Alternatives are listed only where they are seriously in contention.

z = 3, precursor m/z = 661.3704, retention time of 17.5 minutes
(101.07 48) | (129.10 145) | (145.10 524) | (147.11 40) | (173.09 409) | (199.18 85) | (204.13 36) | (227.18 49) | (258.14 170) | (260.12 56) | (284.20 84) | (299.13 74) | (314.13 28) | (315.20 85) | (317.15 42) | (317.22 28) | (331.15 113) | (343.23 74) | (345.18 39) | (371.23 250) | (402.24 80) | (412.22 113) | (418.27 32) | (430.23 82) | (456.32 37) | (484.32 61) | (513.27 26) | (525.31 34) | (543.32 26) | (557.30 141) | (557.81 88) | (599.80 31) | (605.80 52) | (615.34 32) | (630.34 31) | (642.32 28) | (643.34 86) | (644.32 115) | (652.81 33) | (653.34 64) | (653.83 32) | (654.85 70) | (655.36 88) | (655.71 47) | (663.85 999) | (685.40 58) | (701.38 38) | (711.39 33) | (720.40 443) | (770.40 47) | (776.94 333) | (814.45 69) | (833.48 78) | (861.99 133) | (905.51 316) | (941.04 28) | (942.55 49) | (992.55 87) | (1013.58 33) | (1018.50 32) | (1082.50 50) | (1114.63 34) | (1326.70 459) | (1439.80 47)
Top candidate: TASGLIIPDTAKEKPQQGK [confident]
Mass error: +2.5 ppm
Intensity explained: 81%
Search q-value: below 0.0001
From protein: Co-chaperonin GroES (groES, F0RCC4)
Residues: 24-42
Organism: Cellulophaga lytica
Neutral mass: 1981.089 Da
Stretches of unproven order: P15-Q17
Identified fragments: 663.85 = y12++, 145.10 = a2, 1326.70 = y12, 720.40 = y13++, 173.09 = b2, 776.94 = y14++, 905.51 = y17++, 371.23 = int. SGLI, 258.14 = int. KE, 129.10 = y1-H2O, 557.30 = y5, 861.99 = y16++, 412.22 = b5-H2O, 557.81 = y10++, 199.18 = int. LI-CO, 284.20 = int. GLI, 430.23 = b5, 402.24 = a5, 833.48 = y15++, 299.13 = b4-H2O, 654.85 = y12-H2O++, 814.45 = y7, 685.40 = y6, 260.12 = b3, 227.18 = int. LI, 942.55 = y8, 101.07 = imm(Q), 1439.80 = y13, 317.15 = b4, 147.11 = y1, 204.13 = y2, 525.31 = b6-H2O, 1114.63 = y10, 1013.58 = y9, 711.39 = y13-H2O++, 615.34 = y11++, 314.13 = int. PDT, 941.04 = y18++, 543.32 = b6

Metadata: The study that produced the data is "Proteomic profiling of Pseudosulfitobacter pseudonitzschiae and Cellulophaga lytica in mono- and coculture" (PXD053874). Organisms in this study: Cellulophaga lytica and Pseudosulfitobacter pseudonitzschiae. Sample conditions: material: cells from agar colonies; medium: RMAR agar (1.2% agar). The digest was prepared with trypsin. For these measurements the instrument was Orbitrap Exploris 480 and fragmentation was done by HCD.